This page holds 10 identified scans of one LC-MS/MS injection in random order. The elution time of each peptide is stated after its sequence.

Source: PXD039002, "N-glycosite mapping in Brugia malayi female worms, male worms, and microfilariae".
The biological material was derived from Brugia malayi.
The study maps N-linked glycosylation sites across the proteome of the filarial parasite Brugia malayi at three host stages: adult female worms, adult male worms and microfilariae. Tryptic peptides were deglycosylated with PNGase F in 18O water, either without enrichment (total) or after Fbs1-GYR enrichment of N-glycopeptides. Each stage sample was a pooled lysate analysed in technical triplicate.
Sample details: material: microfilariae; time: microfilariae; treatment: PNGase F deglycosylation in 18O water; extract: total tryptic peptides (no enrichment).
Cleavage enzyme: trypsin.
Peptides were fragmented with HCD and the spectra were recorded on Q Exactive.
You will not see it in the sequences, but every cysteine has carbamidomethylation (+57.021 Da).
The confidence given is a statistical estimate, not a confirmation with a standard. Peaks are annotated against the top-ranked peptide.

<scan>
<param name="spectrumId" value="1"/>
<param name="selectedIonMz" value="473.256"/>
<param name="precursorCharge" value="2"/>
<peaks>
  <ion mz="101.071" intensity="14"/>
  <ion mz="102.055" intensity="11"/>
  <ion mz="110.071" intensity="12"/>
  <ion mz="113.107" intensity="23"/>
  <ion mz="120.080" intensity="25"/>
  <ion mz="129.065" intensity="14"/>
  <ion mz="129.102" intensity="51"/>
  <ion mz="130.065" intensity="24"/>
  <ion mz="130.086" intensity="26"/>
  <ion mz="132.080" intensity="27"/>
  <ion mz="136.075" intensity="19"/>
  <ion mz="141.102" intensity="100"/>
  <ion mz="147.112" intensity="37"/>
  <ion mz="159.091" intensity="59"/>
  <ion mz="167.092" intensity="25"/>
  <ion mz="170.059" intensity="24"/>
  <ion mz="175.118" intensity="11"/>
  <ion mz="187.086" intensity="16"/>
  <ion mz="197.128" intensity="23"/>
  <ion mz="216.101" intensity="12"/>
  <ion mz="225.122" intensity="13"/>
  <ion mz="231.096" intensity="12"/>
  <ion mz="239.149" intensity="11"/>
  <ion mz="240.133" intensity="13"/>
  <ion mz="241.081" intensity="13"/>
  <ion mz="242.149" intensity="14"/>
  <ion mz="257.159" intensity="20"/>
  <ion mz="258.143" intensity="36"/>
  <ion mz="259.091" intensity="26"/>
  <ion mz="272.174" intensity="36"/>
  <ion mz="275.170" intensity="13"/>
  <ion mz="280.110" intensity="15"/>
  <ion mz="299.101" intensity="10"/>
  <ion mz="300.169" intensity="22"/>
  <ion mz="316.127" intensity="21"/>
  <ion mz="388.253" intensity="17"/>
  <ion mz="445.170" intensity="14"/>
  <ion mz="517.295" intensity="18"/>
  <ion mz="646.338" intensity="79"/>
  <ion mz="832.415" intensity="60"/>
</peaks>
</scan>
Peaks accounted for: y1+ = 147.112, y2+ = 275.170, y3+ = 388.253, y4+ = 517.295, y5+ = 646.338, y6+ = 832.415, b2+ = 300.169, y1-H2O+ = 129.102, y1-NH3+ = 130.086, y2-H2O+ = 257.159, y2-NH3+ = 258.143, a2+ = 272.174, WEE internal = 445.170, immonium Q = 101.071, immonium E = 102.055, immonium W = 159.091
Candidate: IWEELQK
ID confidence: 0.99
RT (min): 46.0

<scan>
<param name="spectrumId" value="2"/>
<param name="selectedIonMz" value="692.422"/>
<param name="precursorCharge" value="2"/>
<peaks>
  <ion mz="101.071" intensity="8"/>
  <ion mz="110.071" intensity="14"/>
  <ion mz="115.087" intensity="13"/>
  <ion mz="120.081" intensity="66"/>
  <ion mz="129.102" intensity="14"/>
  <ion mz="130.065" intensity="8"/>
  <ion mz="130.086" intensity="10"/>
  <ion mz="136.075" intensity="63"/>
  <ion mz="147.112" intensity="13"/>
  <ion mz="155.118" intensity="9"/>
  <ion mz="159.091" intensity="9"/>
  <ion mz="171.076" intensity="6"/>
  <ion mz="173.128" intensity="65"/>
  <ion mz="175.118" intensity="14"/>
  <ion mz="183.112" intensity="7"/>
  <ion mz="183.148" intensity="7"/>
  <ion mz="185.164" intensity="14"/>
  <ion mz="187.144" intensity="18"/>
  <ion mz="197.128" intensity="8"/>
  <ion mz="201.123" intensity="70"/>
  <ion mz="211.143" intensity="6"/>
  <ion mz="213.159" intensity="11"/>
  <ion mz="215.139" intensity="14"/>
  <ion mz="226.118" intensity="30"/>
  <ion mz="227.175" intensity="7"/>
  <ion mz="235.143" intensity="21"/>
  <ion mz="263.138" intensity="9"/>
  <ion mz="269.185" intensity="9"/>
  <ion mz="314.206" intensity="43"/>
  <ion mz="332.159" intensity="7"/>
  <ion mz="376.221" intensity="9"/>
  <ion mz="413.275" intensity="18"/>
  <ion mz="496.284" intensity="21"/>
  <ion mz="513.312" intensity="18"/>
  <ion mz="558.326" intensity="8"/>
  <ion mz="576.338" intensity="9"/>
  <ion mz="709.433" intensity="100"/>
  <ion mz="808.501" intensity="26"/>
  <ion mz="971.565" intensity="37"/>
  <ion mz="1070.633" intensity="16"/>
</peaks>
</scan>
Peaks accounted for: y1+ = 175.118, y4+ = 513.312, y6+ = 709.433, y7+ = 808.501, y8+ = 971.565, y9+ = 1070.633, b2+ = 201.123, b3+ = 314.206, b4+ = 413.275, b5+ = 576.338, y4-NH3+ = 496.284, b2-H2O+ = 183.112, b5-H2O+ = 558.326, a2+ = 173.128, IV-CO internal = 185.164, VP internal = 197.128, IV internal = 213.159, PQ internal = 226.118, II internal = 227.175, VY-CO internal = 235.143, VY internal = 263.138, IVY internal = 376.221, immonium Q = 101.071, immonium Y = 136.075
Candidate: SIIVYVPVPQLR
ID confidence: 0.99
RT (min): 108.7

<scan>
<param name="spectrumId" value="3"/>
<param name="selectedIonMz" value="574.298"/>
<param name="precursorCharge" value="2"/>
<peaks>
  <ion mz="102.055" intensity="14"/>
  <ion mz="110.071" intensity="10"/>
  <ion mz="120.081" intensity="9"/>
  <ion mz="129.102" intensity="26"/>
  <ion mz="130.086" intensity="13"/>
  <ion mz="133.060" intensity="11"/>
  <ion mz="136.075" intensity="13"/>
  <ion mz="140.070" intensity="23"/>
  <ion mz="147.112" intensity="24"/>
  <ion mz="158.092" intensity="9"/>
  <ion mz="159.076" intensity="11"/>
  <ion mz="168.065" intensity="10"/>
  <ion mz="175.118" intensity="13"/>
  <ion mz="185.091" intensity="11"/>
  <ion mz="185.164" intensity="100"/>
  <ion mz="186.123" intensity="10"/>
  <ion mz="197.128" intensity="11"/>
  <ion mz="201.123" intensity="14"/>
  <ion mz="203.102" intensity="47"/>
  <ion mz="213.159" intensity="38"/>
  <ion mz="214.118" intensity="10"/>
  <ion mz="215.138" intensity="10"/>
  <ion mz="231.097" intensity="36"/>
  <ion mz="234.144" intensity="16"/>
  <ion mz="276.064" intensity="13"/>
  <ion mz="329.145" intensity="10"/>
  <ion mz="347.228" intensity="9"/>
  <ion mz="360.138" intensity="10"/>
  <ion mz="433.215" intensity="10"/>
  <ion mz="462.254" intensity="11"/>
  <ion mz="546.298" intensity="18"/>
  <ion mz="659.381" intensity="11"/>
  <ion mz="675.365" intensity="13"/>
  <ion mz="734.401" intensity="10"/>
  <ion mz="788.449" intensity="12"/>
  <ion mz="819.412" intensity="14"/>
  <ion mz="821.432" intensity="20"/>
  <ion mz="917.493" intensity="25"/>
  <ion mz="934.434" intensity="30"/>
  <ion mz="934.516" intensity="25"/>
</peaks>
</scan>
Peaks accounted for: y1+ = 147.112, y2+ = 234.144, y3+ = 347.228, y4+ = 462.254, y6+ = 675.365, y7+ = 788.449, y8+ = 917.493, b2+ = 231.097, b3+ = 360.138, y1-H2O+ = 129.102, y1-NH3+ = 130.086, a2+ = 203.102, NVD internal = 329.145, immonium E = 102.055
Candidate: TEEINVDLSK
ID confidence: 0.99
RT (min): 47.6

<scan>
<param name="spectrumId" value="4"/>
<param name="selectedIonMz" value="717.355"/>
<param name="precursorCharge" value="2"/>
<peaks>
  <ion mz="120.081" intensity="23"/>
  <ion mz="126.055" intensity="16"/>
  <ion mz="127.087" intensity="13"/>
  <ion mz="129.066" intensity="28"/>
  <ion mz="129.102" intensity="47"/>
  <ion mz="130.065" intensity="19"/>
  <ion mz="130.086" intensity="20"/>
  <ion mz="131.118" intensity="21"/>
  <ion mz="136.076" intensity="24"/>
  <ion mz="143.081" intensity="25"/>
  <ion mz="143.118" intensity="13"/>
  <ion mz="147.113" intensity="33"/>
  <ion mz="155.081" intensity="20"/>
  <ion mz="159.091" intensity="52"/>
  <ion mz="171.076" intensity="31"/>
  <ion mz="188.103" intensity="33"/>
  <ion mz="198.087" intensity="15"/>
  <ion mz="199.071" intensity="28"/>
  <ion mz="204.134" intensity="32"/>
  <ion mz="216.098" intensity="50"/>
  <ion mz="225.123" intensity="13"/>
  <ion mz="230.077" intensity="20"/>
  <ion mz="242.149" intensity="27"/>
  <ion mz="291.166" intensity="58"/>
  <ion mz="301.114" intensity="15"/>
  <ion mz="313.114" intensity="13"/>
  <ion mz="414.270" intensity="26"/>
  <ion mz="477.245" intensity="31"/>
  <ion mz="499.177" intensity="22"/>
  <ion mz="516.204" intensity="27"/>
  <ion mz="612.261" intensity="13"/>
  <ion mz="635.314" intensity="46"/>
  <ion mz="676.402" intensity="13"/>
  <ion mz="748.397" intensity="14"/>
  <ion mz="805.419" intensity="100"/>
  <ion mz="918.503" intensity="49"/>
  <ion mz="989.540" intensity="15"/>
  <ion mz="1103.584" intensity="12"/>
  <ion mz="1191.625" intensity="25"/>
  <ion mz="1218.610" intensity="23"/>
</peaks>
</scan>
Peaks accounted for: y1+ = 147.113, y2+ = 204.134, y3+ = 291.166, y4+ = 477.245, y6+ = 635.314, y7+ = 748.397, y8+ = 805.419, y9+ = 918.503, y10+ = 989.540, y11+ = 1103.584, y12+ = 1218.610, b2+ = 216.098, b5+ = 516.204, y1-H2O+ = 129.102, y1-NH3+ = 130.086, b2-H2O+ = 198.087, b2-NH3+ = 199.071, b3-H2O+ = 313.114, b5-NH3+ = 499.177, b6-NH3+ = 612.261, a2+ = 188.103, DN internal = 230.077, ALG internal = 242.149, DNA internal = 301.114, immonium W = 159.091
Candidate: NTDNALGLGTWSGK
ID confidence: 0.99
RT (min): 65.6

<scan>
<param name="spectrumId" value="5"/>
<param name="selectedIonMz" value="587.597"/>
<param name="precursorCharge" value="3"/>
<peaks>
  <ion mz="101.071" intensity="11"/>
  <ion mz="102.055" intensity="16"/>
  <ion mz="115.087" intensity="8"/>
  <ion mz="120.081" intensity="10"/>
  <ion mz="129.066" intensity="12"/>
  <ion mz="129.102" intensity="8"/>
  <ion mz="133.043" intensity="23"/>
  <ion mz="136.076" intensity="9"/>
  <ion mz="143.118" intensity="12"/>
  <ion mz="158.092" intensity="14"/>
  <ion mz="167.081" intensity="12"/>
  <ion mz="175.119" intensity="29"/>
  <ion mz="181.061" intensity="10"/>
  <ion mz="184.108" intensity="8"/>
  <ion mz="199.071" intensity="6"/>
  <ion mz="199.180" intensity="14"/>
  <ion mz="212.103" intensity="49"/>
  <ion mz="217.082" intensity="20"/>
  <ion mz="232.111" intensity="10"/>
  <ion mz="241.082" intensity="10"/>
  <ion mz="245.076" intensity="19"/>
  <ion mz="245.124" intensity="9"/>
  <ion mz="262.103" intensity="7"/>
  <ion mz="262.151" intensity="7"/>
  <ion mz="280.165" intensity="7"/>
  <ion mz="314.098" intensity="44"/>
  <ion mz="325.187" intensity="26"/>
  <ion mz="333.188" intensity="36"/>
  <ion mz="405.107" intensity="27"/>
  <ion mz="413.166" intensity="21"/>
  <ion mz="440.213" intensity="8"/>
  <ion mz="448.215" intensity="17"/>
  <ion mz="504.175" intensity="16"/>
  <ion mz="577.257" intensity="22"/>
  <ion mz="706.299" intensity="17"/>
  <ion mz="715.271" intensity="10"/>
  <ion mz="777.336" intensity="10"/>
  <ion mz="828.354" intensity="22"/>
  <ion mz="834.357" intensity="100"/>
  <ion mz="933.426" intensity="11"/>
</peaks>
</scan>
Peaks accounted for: y1+ = 175.119, y2+ = 262.151, y3+ = 333.188, y4+ = 448.215, y5+ = 577.257, y6+ = 706.299, y7+ = 777.336, y8+ = 834.357, y9+ = 933.426, b2+ = 245.076, b3+ = 405.107, b4+ = 504.175, b6+ = 715.271, b7+ = 828.354, y1-NH3+ = 158.092, y2-NH3+ = 245.124, a2+ = 217.082, GA-CO internal = 101.071, GA internal = 129.066, PN-CO internal = 184.108, PN internal = 212.103, PNL internal = 325.187, immonium E = 102.055, immonium C(cam) = 133.043
Candidate: DECVPNLVGAEEDASR
ID confidence: 0.99
RT (min): 68.8

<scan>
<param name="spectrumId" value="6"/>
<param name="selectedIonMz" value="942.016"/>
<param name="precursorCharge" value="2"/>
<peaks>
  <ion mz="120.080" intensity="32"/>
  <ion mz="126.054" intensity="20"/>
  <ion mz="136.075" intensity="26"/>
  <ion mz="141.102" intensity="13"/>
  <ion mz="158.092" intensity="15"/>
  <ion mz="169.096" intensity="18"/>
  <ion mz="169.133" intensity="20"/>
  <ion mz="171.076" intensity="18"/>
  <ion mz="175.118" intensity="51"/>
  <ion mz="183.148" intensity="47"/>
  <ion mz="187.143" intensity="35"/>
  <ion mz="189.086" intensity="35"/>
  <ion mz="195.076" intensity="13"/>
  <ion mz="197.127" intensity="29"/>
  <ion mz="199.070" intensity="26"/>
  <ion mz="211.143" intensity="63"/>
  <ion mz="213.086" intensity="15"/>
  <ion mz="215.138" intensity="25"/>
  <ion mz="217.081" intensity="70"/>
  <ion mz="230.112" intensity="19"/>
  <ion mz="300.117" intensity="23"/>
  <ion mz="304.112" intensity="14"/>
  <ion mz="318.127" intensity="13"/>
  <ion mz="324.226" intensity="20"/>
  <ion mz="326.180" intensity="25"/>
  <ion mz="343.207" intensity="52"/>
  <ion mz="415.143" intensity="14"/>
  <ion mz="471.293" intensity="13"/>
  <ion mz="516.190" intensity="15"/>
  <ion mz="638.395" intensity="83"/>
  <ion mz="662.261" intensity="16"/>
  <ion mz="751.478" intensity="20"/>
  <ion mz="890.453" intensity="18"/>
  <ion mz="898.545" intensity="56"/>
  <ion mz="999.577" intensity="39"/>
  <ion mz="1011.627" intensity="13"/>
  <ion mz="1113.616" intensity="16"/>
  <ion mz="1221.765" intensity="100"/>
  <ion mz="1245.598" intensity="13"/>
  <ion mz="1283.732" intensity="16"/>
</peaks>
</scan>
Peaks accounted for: y1+ = 175.118, y3+ = 343.207, y6+ = 638.395, y7+ = 751.478, y8+ = 898.545, y9+ = 1011.627, y11+ = 1221.765, b2+ = 217.081, b3+ = 304.112, b6+ = 662.261, y1-NH3+ = 158.092, y3-NH3+ = 326.180, b2-H2O+ = 199.070, b4-H2O+ = 415.143, b5-H2O+ = 516.190, a2+ = 189.086, PA-CO internal = 141.102, PA internal = 169.096, PV-CO internal = 169.133, PL-CO internal = 183.148, PV internal = 197.127, PL internal = 211.143, TQ internal = 230.112, SET-H2O internal = 300.117, SET internal = 318.127, PLI internal = 324.226, PLIF internal = 471.293, immonium F = 120.080
Candidate: SESETQPLIFLPVVPAR
ID confidence: 0.99
RT (min): 106.3

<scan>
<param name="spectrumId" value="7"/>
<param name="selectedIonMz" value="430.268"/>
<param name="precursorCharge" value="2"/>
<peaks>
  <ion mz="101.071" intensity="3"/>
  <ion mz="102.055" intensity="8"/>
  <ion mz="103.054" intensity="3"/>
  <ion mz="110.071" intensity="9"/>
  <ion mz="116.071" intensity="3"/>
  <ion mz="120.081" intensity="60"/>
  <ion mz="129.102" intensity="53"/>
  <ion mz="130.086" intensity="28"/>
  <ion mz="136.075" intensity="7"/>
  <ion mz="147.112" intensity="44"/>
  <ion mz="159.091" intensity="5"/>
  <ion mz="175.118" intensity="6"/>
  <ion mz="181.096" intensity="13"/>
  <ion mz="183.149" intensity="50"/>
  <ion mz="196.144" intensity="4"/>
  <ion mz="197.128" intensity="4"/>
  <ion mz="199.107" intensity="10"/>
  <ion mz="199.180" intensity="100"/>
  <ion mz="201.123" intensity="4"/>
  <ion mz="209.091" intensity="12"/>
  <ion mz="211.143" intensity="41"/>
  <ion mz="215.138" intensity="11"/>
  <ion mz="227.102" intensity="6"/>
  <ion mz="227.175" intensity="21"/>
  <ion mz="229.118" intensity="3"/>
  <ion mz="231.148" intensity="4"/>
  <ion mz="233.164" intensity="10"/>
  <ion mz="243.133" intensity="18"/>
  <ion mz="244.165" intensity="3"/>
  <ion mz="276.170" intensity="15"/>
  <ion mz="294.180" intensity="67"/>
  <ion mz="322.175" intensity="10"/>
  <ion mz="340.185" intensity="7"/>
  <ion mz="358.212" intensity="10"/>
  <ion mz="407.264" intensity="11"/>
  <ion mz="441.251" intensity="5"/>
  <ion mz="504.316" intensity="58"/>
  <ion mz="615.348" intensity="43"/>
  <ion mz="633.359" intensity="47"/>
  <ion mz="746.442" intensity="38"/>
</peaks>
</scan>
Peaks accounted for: y1+ = 147.112, y2+ = 294.180, y3+ = 407.264, y4+ = 504.316, y5+ = 633.359, y6+ = 746.442, b2+ = 227.175, y1-H2O+ = 129.102, y1-NH3+ = 130.086, y2-H2O+ = 276.170, y5-H2O+ = 615.348, a2+ = 199.180, PL-CO internal = 183.149, EP-CO internal = 199.107, EP-H2O internal = 209.091, PL internal = 211.143, IE-CO internal = 215.138, EP internal = 227.102, IE internal = 243.133, IEP-H2O internal = 322.175, IEP internal = 340.185, PLF internal = 358.212, immonium E = 102.055, immonium F = 120.081
Candidate: IIEPLFK
ID confidence: 0.99
RT (min): 62.6

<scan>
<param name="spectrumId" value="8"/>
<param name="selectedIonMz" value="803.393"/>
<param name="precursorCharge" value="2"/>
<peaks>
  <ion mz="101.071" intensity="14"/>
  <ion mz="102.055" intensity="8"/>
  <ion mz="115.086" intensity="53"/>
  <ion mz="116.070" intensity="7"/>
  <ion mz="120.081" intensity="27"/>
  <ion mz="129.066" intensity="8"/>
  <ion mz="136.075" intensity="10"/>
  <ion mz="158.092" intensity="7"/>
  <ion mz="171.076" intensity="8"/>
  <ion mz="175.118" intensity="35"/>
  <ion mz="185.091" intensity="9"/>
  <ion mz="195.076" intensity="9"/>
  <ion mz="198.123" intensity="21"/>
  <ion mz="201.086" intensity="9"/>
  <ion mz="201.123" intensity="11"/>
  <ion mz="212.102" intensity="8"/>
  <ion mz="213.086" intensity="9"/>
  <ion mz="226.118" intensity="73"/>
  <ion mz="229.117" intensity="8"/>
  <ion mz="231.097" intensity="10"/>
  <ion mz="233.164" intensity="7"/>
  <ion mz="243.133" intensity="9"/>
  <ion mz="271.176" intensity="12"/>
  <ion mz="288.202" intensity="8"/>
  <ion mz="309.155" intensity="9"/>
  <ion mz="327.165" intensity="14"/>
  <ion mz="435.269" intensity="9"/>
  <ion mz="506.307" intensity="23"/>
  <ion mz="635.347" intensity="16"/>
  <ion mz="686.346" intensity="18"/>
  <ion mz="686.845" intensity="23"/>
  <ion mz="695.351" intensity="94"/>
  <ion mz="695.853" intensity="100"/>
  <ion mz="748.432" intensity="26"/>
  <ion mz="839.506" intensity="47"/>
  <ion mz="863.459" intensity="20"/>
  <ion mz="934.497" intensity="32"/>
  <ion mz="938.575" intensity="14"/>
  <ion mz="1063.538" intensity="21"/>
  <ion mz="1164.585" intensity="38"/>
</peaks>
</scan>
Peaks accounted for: y1+ = 175.118, y2+ = 288.202, y3+ = 435.269, y4+ = 506.307, y5+ = 635.347, y6+ = 748.432, y7+ = 863.459, y8+ = 934.497, y9+ = 1063.538, y10+ = 1164.585, y12++ = 695.351, y1-NH3+ = 158.092, y2-NH3+ = 271.176, y12-H2O++ = 686.346, DP-CO internal = 185.091, PQ-CO internal = 198.123, EA internal = 201.086, DI-CO internal = 201.123, DP internal = 213.086, PQ internal = 226.118, DI internal = 229.117, TE internal = 231.097, IE internal = 243.133, PQT-H2O internal = 309.155, PQT internal = 327.165, immonium Q = 101.071, immonium E = 102.055, immonium F = 120.081, y12-H2O++ isotope = 686.845, y12++ isotope = 695.853
Candidate: TDPQTEADIEAFIR
ID confidence: 0.99
RT (min): 87.7

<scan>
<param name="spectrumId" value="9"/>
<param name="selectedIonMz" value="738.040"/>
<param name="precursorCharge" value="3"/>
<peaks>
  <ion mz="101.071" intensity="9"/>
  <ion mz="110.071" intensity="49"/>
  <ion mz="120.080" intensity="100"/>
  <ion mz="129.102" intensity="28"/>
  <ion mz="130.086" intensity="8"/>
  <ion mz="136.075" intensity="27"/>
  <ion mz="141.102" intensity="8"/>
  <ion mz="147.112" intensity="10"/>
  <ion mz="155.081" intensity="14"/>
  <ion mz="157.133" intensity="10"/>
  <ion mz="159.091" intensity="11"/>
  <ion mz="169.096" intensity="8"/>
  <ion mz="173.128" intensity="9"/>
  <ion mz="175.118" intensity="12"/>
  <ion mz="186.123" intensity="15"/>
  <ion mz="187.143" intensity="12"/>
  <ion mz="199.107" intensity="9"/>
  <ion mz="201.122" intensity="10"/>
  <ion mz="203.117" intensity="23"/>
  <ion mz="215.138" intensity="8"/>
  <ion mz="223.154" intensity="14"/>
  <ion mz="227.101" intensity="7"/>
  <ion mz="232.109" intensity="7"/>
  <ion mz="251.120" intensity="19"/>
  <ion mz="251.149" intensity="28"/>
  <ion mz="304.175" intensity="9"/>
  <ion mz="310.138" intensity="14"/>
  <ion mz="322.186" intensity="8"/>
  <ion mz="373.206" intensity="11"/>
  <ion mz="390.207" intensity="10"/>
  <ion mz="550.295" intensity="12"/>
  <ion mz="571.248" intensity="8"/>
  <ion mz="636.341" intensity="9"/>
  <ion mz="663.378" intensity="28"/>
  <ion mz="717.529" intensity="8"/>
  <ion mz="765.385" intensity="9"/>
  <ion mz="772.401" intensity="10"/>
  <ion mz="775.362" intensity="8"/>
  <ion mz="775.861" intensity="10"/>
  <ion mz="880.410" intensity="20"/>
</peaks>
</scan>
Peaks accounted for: y1+ = 175.118, y3+ = 390.207, y5+ = 636.341, y6+ = 765.385, y7+ = 880.410, y13++ = 775.362, b2+ = 251.149, b3+ = 322.186, b5+ = 550.295, b6+ = 663.378, b3-H2O+ = 304.175, a2+ = 223.154, PPD internal = 310.138, PPDFN internal = 571.248, immonium Q = 101.071, immonium H = 110.071, immonium F = 120.080, y13++ isotope = 775.861
Candidate: HLAVELPPDFNVDEFVSQR
ID confidence: 0.99
RT (min): 133.5

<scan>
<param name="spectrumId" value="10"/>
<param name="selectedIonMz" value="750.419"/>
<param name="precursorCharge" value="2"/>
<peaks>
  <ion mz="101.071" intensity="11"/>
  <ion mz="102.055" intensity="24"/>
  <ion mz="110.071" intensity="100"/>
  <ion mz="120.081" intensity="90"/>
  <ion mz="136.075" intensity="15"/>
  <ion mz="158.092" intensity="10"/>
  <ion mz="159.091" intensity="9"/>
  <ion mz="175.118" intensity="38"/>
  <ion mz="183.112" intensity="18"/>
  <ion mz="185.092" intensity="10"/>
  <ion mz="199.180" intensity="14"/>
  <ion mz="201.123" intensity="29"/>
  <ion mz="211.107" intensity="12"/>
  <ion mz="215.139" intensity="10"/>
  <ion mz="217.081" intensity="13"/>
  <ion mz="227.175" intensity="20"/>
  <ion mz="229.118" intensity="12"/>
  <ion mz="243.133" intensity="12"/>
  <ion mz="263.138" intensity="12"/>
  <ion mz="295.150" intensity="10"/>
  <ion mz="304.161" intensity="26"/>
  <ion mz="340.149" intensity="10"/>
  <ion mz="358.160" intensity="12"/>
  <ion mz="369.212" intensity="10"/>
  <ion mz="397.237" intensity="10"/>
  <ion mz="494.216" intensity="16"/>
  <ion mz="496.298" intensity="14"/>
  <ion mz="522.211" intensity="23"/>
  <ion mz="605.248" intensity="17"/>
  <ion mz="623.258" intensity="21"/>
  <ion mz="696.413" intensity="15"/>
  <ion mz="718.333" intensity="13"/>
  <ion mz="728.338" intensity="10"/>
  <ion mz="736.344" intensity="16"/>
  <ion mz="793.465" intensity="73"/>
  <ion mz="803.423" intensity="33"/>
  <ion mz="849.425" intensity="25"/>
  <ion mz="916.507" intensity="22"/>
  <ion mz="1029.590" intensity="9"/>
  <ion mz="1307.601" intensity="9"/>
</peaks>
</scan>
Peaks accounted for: y1+ = 175.118, y2+ = 304.161, y7+ = 803.423, y8+ = 916.507, y9+ = 1029.590, b2+ = 229.118, b3+ = 358.160, y1-NH3+ = 158.092, b2-H2O+ = 211.107, b3-H2O+ = 340.149, a1+ = 102.055, a2+ = 201.123
Candidate: EVELLLGLLTDER
ID confidence: 0.99
RT (min): 139.3